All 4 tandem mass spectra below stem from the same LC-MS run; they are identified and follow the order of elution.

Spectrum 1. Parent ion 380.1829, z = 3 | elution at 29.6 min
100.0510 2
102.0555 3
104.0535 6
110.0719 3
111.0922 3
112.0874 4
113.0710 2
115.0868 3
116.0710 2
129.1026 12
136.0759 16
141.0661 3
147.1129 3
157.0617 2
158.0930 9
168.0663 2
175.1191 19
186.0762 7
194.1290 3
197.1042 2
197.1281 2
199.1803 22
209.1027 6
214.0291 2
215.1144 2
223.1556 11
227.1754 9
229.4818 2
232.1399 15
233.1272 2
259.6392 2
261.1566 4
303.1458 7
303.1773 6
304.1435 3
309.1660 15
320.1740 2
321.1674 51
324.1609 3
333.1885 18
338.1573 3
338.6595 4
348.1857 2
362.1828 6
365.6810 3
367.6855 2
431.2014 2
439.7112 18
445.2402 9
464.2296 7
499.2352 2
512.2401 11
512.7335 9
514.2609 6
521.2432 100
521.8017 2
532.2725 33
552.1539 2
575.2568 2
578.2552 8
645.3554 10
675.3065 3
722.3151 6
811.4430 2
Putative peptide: PYREEMTGR
Probability correct: 99%
Alternatives: -
Modified residues: none; Molecular formula: C47H75N15O16S; Monoisotopic mass: 1137.5237 Da; Precursor mass error: +2.8 ppm; Observed mass: 1137.527 Da; Residues whose order the peaks leave open: none
Ion assignments:
100.0510 2 ?
102.0555 3 E immonium
104.0535 6 M immonium
110.0719 3 ?
111.0922 3 ?
112.0874 4 R-17 immonium
113.0710 2 ?
115.0868 3 ?
116.0710 2 ?
129.1026 12 ?
136.0759 16 Y immonium
141.0661 3 ?
147.1129 3 ?
157.0617 2 ?
158.0930 9 y1-17
168.0663 2 ?
175.1191 19 y1
186.0762 7 ?
194.1290 3 ?
197.1042 2 ?
197.1281 2 ?
199.1803 22 ?
209.1027 6 ?
214.0291 2 ?
215.1144 2 y2-17
223.1556 11 ?
227.1754 9 ?
229.4818 2 ?
232.1399 15 y2
233.1272 2 a2
259.6392 2 ?
261.1566 4 ?
303.1458 7 ?
303.1773 6 ?
304.1435 3 ?
309.1660 15 ?
320.1740 2 int. YR
321.1674 51 ?
324.1609 3 ?
333.1885 18 y3
338.1573 3 b5^2
338.6595 4 ?
348.1857 2 ?
362.1828 6 ?
365.6810 3 ?
367.6855 2 ?
431.2014 2 y7-17^2
439.7112 18 y7^2
445.2402 9 ?
464.2296 7 y4
499.2352 2 ?
512.2401 11 y8-18^2
512.7335 9 y8-17^2
514.2609 6 ?
521.2432 100 y8^2
521.8017 2 ?
532.2725 33 ?
552.1539 2 ?
575.2568 2 y5-18
578.2552 8 int. YREE
645.3554 10 ?
675.3065 3 b5
722.3151 6 y6
811.4430 2 ?

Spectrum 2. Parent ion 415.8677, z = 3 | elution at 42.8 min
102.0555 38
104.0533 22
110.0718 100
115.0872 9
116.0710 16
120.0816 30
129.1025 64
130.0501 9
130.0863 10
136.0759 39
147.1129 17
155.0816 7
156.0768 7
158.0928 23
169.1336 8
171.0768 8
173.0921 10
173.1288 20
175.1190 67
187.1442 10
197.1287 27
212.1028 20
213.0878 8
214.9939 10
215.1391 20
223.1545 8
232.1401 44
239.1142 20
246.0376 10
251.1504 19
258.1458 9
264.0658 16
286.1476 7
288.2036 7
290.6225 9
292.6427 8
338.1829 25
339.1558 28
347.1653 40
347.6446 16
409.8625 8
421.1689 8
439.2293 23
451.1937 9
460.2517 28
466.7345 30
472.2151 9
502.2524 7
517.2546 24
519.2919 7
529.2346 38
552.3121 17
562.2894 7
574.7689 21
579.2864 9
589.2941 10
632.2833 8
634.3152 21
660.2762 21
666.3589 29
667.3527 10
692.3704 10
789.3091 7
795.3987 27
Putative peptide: PN[Deamidated]THENLTYR
Probability correct: 99%
Alternatives: -
Modified residues: deamidation on N2; Molecular formula: C53H80N16O19; Monoisotopic mass: 1244.5786 Da; Precursor mass error: +2.2 ppm; Observed mass: 1244.581 Da; Residues whose order the peaks leave open: none
Ion assignments:
102.0555 38 E immonium
104.0533 22 ?
110.0718 100 H immonium
115.0872 9 ?
116.0710 16 ?
120.0816 30 ?
129.1025 64 ?
130.0501 9 ?
130.0863 10 ?
136.0759 39 Y immonium
147.1129 17 ?
155.0816 7 ?
156.0768 7 ?
158.0928 23 y1-17
169.1336 8 ?
171.0768 8 ?
173.0921 10 ?
173.1288 20 ?
175.1190 67 y1
187.1442 10 ?
197.1287 27 ?
212.1028 20 ?
213.0878 8 b2
214.9939 10 ?
215.1391 20 ?
223.1545 8 ?
232.1401 44 ?
239.1142 20 ?
246.0376 10 ?
251.1504 19 ?
258.1458 9 ?
264.0658 16 ?
286.1476 7 ?
288.2036 7 ?
290.6225 9 b5^2
292.6427 8 ?
338.1829 25 y2
339.1558 28 ?
347.1653 40 ?
347.6446 16 b6^2
409.8625 8 precursor-18^3
421.1689 8 ?
439.2293 23 y3
451.1937 9 b4
460.2517 28 ?
466.7345 30 y7^2
472.2151 9 ?
502.2524 7 ?
517.2546 24 y8^2
519.2919 7 ?
529.2346 38 ?
552.3121 17 y4
562.2894 7 ?
574.7689 21 y9^2
579.2864 9 ?
589.2941 10 ?
632.2833 8 ?
634.3152 21 ?
660.2762 21 ?
666.3589 29 y5
667.3527 10 ?
692.3704 10 ?
789.3091 7 ?
795.3987 27 y6

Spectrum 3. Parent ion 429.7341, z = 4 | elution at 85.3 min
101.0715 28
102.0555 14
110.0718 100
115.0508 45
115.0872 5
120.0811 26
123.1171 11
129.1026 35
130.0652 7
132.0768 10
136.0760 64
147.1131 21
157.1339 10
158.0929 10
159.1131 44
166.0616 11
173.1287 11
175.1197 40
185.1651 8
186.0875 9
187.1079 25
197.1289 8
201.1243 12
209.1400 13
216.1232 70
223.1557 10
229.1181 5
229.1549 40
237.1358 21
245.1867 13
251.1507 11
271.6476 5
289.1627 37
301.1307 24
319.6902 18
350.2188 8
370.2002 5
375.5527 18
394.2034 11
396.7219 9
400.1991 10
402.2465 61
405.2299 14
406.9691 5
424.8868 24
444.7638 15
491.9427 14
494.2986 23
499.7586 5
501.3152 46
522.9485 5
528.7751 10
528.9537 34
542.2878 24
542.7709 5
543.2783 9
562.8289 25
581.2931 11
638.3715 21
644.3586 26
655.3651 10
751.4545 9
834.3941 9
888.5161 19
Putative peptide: GGQSVYHVHLHVLGGR
Probability correct: 99%
Alternatives: -
Modified residues: none; Molecular formula: C76H118N26O20; Monoisotopic mass: 1714.9016 Da; Precursor mass error: +3.3 ppm; Observed mass: 1714.907 Da; Residues whose order the peaks leave open: S4-V5
Ion assignments:
101.0715 28 Q immonium
102.0555 14 ?
110.0718 100 H immonium
115.0508 45 b2
115.0872 5 ?
120.0811 26 ?
123.1171 11 ?
129.1026 35 ?
130.0652 7 ?
132.0768 10 ?
136.0760 64 Y immonium
147.1131 21 ?
157.1339 10 ?
158.0929 10 y1-17
159.1131 44 int. SV-28
166.0616 11 ?
173.1287 11 ?
175.1197 40 y1
185.1651 8 ?
186.0875 9 int. GQ
187.1079 25 int. SV
197.1289 8 ?
201.1243 12 ?
209.1400 13 int. HV-28
216.1232 70 ?
223.1557 10 int. HL-28
229.1181 5 ?
229.1549 40 ?
237.1358 21 int. HV
245.1867 13 ?
251.1507 11 int. HL
271.6476 5 ?
289.1627 37 y3
301.1307 24 int. YH
319.6902 18 y6^2
350.2188 8 int. VHL
370.2002 5 ?
375.5527 18 y10^3
394.2034 11 ?
396.7219 9 ?
400.1991 10 int. VYH
402.2465 61 y4
405.2299 14 ?
406.9691 5 ?
424.8868 24 ?
444.7638 15 y8^2
491.9427 14 y13^3
494.2986 23 y9^2
499.7586 5 ?
501.3152 46 y5
522.9485 5 ?
528.7751 10 ?
528.9537 34 ?
542.2878 24 ?
542.7709 5 ?
543.2783 9 ?
562.8289 25 y10^2
581.2931 11 ?
638.3715 21 y6
644.3586 26 y11^2
655.3651 10 ?
751.4545 9 y7
834.3941 9 ?
888.5161 19 y8

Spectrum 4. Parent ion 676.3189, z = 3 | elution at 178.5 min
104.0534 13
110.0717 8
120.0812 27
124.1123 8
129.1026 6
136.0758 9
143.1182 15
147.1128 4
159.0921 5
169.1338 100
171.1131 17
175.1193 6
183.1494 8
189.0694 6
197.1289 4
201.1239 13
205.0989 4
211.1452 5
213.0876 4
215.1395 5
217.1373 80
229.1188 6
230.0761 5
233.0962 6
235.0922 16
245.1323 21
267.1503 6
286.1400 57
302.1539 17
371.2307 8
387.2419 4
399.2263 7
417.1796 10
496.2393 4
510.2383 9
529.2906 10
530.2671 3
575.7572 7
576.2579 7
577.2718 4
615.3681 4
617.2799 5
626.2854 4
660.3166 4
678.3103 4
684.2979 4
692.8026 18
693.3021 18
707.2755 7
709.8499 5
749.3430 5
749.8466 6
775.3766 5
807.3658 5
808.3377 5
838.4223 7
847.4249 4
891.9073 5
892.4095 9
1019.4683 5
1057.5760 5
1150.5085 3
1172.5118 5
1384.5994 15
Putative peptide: IMGLDLPDGGHLTHGFMTD
Probability correct: 90%
Alternatives: -
Modified residues: none; Molecular formula: C88H135N23O28S2; Monoisotopic mass: 2025.9288 Da; Precursor mass error: +3.0 ppm; Observed mass: 2025.935 Da; Residues whose order the peaks leave open: I1-M2, L4-D5, P7-D8, G9-L12, H14-M17, T18-D19
Ion assignments:
104.0534 13 M immonium
110.0717 8 H immonium
120.0812 27 F immonium
124.1123 8 ?
129.1026 6 ?
136.0758 9 ?
143.1182 15 ?
147.1128 4 ?
159.0921 5 ?
169.1338 100 ?
171.1131 17 ?
175.1193 6 ?
183.1494 8 ?
189.0694 6 ?
197.1289 4 ?
201.1239 13 ?
205.0989 4 ?
211.1452 5 ?
213.0876 4 ?
215.1395 5 ?
217.1373 80 a2
229.1188 6 ?
230.0761 5 int. DGG
233.0962 6 ?
235.0922 16 y2
245.1323 21 b2
267.1503 6 ?
286.1400 57 int. GLD
302.1539 17 b3
371.2307 8 ?
387.2419 4 ?
399.2263 7 int. GLDL
417.1796 10 int. MGLD
496.2393 4 ?
510.2383 9 ?
529.2906 10 ?
530.2671 3 b5
575.7572 7 ?
576.2579 7 ?
577.2718 4 int. PDGGHL
615.3681 4 ?
617.2799 5 ?
626.2854 4 ?
660.3166 4 ?
678.3103 4 ?
684.2979 4 ?
692.8026 18 y13^2
693.3021 18 y13^2 isotope
707.2755 7 y6
709.8499 5 ?
749.3430 5 y14^2
749.8466 6 y14^2 isotope
775.3766 5 ?
807.3658 5 ?
808.3377 5 y7
838.4223 7 ?
847.4249 4 ?
891.9073 5 y17^2
892.4095 9 y17^2 isotope
1019.4683 5 ?
1057.5760 5 ?
1150.5085 3 ?
1172.5118 5 y11
1384.5994 15 y13

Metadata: Sample species: Homo sapiens. Conditions of this sample: method: Q Exactive, LC-MS/MS. The spectra were recorded with HCD fragmentation.